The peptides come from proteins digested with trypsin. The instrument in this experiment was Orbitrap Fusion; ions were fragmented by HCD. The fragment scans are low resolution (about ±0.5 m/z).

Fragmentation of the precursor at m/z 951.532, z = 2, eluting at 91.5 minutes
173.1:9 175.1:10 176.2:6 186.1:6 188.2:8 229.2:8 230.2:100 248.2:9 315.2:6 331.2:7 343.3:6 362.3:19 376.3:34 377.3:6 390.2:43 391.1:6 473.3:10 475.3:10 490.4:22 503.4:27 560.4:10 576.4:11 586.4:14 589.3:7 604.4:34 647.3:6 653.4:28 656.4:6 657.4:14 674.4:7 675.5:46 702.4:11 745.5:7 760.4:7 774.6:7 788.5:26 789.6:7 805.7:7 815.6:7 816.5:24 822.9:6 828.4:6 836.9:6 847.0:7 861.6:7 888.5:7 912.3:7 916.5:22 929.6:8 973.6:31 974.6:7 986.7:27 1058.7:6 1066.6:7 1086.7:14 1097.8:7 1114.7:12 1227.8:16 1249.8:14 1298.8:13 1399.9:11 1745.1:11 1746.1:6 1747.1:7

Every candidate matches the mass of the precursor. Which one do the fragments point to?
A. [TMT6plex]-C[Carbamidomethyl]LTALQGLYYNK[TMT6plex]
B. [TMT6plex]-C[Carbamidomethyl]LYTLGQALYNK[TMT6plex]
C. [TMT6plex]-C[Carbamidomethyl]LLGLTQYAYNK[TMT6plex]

A; [TMT6plex]-C[Carbamidomethyl]LTALQGLYYNK[TMT6plex]. b and y ions matched in the spectrum: 19 for A, 7 for B and 7 for C.

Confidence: 99%
Fragment ions: [(376.3, "y1"), (490.4, "y2"), (653.4, "y3"), (816.5, "y4"), (929.6, "y5"), (986.7, "y6"), (1114.7, "y7"), (1227.8, "y8"), (1298.8, "y9"), (1399.9, "y10"), (390.2, "b1"), (503.4, "b2"), (604.4, "b3"), (675.5, "b4"), (788.5, "b5"), (916.5, "b6"), (973.6, "b7"), (1086.7, "b8"), (1249.8, "b9"), (473.3, "y2-NH3"), (1097.8, "y7-NH3"), (586.4, "b3-H2O"), (657.4, "b4-H2O"), (362.3, "a1"), (475.3, "a2"), (576.4, "a3"), (647.3, "a4"), (760.4, "a5"), (1058.7, "a8"), (377.3, "y1 M+1"), (391.1, "b1 M+1"), (789.6, "b5 M+1"), (974.6, "b7 M+1")]